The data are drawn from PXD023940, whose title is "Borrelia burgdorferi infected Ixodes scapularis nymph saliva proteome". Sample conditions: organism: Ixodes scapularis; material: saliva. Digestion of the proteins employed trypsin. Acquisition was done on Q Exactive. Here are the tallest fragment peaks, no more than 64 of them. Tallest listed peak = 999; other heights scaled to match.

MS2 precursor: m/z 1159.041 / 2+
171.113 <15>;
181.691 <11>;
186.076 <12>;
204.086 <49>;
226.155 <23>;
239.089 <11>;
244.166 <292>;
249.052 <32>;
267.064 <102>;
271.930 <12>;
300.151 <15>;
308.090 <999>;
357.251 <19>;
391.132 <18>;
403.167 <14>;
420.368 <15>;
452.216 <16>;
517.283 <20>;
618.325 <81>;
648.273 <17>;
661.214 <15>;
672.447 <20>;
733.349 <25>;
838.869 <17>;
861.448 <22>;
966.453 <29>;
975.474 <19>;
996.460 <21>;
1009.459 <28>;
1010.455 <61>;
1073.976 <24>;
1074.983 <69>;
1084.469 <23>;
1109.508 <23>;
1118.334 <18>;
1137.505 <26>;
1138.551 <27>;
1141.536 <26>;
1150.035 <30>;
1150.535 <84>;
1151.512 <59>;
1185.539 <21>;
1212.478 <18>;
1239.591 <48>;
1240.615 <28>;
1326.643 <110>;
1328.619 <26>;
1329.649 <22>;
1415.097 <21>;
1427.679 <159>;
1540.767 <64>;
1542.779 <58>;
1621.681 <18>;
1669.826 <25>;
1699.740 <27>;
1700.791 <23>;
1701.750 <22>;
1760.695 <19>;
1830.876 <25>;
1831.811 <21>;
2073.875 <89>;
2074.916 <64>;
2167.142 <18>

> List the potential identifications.
VAESTC(+57.02)ELTSTYNKDTC(+57.02)LPK
Confidence: almost certain, 99%

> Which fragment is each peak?
b2 = 171.113, y2-H2O = 226.155, y2 = 244.166, b3 = 300.151, y3 = 357.251, y4 = 517.283, y5 = 618.325, b6 = 648.273, y6 = 733.349, y7 = 861.448, y8 = 975.474, y17(2+) = 1009.459, y18(2+) = 1073.976, y19(2+) = 1109.508, y9 = 1138.551, p-H2O(2+) = 1150.035, p-NH3(2+) = 1150.535, y10 = 1239.591, y11 = 1326.643, y12 = 1427.679, y13 = 1540.767, y14 = 1669.826, b15 = 1699.740, b18 = 2073.875

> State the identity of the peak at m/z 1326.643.
The peak at m/z 1326.643 is y11: the last 11 residues (STYNKDTCLPK), charge 1+.

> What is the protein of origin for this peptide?
Salivary cystatin-L (IscW_ISCW018603, B7PKZ2, Ixodes scapularis), residues 84 to 103 (shared; other genes: 1).